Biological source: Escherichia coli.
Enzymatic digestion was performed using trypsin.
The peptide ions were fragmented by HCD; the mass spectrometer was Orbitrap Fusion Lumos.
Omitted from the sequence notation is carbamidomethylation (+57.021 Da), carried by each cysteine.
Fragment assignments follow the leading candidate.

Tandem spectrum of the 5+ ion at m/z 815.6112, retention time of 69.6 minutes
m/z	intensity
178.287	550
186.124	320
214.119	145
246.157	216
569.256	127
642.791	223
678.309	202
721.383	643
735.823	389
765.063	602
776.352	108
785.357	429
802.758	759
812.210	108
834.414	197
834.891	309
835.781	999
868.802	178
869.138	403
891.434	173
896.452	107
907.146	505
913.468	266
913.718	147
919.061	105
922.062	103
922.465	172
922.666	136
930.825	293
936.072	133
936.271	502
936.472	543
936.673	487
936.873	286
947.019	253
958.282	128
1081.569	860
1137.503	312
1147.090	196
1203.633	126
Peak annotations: 246.157 y2; 947.019 y16^2; 1081.569 y19^2; 721.383 y19^3; 1147.090 y20^2; 765.063 y20^3; 1203.633 y21^2; 802.758 y21^3; 835.781 y22^3; 868.802 y23^3; 907.146 y24^3; 930.825 y25^3; 834.414 b8; 1137.503 b11; 569.256 b11^2; 642.791 b12^2; 678.309 b13^2; 735.823 b14^2; 785.357 b15^2; 834.891 b16^2; 891.434 b17^2; 776.352 b15-18^2; 812.210 parent-17^5; 869.138 y23^3 isotope
Matches:
- ATPHINAEMGDFADVVLMPGDPLRAKYIAETFLEDAR 0.90
Mods: none | Error: +4.2 ppm | Explained intensity: 68% | Cleavages seen: 11 of 36 | Species: Escherichia coli | Precursor neutral mass: 4073.020 Da | Order taken from the database: A1-E8, M9-D11, P19-D21, P22-D35, A36-R37